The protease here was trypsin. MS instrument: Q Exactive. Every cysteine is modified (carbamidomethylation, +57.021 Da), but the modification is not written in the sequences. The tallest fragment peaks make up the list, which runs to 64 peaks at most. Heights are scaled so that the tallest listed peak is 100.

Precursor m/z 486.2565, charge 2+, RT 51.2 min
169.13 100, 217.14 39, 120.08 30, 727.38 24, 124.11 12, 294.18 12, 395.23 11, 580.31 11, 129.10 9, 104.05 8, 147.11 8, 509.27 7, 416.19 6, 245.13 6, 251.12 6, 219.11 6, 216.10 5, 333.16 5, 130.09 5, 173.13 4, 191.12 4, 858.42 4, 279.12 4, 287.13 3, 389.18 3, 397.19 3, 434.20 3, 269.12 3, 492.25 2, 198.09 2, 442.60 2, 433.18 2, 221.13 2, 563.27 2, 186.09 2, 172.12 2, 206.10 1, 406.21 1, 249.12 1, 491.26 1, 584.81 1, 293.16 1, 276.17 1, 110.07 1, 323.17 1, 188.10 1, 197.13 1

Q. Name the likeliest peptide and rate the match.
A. LMFANTFK [99%]

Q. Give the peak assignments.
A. 147.11 y1 | 294.18 y2 | 395.23 y3 | 509.27 y4 | 580.31 y5 | 727.38 y6 | 858.42 y7 | 245.13 b2 | 129.10 y1-H2O | 130.09 y1-NH3 | 276.17 y2-H2O | 491.26 y4-H2O | 492.25 y4-NH3 | 217.14 a2 | 186.09 internal-AN | 188.10 internal-NT-CO | 191.12 internal-FA-CO | 198.09 internal-NT-H2O | 216.10 internal-NT | 219.11 internal-FA | 221.13 internal-TF-CO | 249.12 internal-TF | 251.12 internal-MF-CO | 269.12 internal-ANT-H2O | 279.12 internal-MF | 287.13 internal-ANT | 333.16 internal-FAN | 434.20 internal-FANT | 104.05 imm. M | 120.08 imm. F

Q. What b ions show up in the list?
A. b2.

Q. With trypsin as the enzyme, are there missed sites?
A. No site was missed.

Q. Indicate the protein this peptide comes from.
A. Outer membrane protein assembly factor BamA (HMPREF9195_01345, A0AA87NRY2, Treponema medium), residues 779 to 786 (shared; other genes: 1).